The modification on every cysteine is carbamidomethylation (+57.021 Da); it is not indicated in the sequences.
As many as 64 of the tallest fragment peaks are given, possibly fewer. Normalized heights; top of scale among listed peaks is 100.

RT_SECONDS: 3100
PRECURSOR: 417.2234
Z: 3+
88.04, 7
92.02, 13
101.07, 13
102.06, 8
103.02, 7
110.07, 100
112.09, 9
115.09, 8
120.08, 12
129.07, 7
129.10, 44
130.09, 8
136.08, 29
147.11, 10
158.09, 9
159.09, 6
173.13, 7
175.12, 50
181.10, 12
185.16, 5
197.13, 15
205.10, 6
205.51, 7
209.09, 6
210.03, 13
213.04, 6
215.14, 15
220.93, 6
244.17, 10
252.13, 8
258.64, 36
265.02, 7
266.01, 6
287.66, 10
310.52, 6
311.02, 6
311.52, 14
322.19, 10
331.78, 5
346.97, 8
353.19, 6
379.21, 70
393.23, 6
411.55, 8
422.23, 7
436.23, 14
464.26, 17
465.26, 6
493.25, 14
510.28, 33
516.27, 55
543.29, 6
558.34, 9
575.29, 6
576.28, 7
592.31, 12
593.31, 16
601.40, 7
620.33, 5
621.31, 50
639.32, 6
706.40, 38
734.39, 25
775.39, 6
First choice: [-17.0265]-QPARGQIHGFR (high, 99%)
Theoretical neutral mass: 1248.6476 Da | Share of listed intensity explained: 60% | Bond coverage: 8 of 10
Matched peaks: imm H at 110.07; y3 at 379.21; y4 at 516.27; y1 at 175.12; b6 at 621.31; a7 at 706.40; y4 2+ at 258.64; internal-PARGQ at 510.28; b7 at 734.39; a6 at 593.31; b4 at 436.23; b5 at 493.25; imm Q at 101.07; a2 at 181.10; imm F at 120.08; y2 at 322.19; imm R-NH3 at 112.09; y1-NH3 at 158.09; a3 at 252.13; precursor-NH3 3+ at 411.55; b2 at 209.09; internal-GF at 205.10; a5 at 465.26

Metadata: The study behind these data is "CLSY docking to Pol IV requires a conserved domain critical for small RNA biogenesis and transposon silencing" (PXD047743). Sample: Arabidopsis thaliana. Immunoprecipitation and mass spectrometry of Pol IV complexes from Arabidopsis flowers. NRPD1-3xFLAG variants (wild type, CYC to AAA, YPMF to AAAA) were expressed in nrpd1-3 mutants to test association with CLSY proteins. Non-transgenic wild type controls were used for CLSY IPs. Sample details: material: flowers, immunoprecipitated. Protein digestion was performed with trypsin. Mass spectrometer used: Q Exactive.